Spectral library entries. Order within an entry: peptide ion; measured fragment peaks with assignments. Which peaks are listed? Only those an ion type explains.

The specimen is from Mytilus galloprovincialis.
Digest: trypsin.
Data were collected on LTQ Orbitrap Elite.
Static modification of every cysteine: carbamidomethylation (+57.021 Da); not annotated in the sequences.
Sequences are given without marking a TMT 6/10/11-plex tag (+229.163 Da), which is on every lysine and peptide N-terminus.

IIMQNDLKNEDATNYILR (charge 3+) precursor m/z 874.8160
{101.070, 35} (imm. Q)
{136.076, 177} (imm. Y)
{158.092, 45} (y1-NH3)
{175.119, 324} (y1)
{230.170, 1000} (whole tag)
{271.176, 20} (y2-NH3)
{287.135, 23} (int(ATN))
{288.203, 48} (y2)
{315.259, 330} (a1)
{343.254, 447} (b1)
{358.134, 27} (int(QND))
{379.159, 24} (int(TNY))
{384.261, 21} (y3-NH3)
{428.341, 20} (a2)
{450.197, 24} (int(ATNY))
{456.338, 312} (b2)
{489.178, 29} (int(MQND))
{559.380, 29} (a3)
{564.348, 74} (y4)
{587.378, 121} (b3)
{661.365, 35} (y5-NH3)
{678.391, 52} (y5)
{707.929, 20} (b8++)
{715.441, 84} (b4)
{779.435, 34} (y6)
{850.477, 453} (y7)
{886.986, 23} (b11++)
{944.511, 153} (b6)
{964.516, 40} (b13-NH3++)
{965.509, 79} (y8)
{1057.581, 36} (b7)
{1094.541, 58} (y9)
{1208.590, 195} (y10)
{1678.922, 103} (y12)
Match confidence: 99%

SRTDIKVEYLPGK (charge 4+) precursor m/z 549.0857
{136.076, 224} (imm. Y)
{230.170, 585} (whole tag)
{265.678, 49} (y3++)
{376.276, 260} (y1)
{401.735, 22} (b5++)
{433.297, 521} (y2)
{463.281, 78} (b8+++)
{530.350, 1000} (y3)
{621.382, 44} (b7-NH3++)
{629.898, 41} (b7++)
{643.437, 73} (y4)
{672.350, 77} (b4-NH3)
{689.373, 259} (b4)
{699.458, 34} (int(IKVE))
{802.461, 51} (b5)
{806.496, 26} (y5)
{1142.692, 79} (b6-NH3)
{1159.711, 68} (b6)
{1370.802, 136} (b8-NH3)
{1387.832, 251} (b8)
{1522.898, 188} (a9)
{1550.886, 146} (b9)
Match confidence: 99%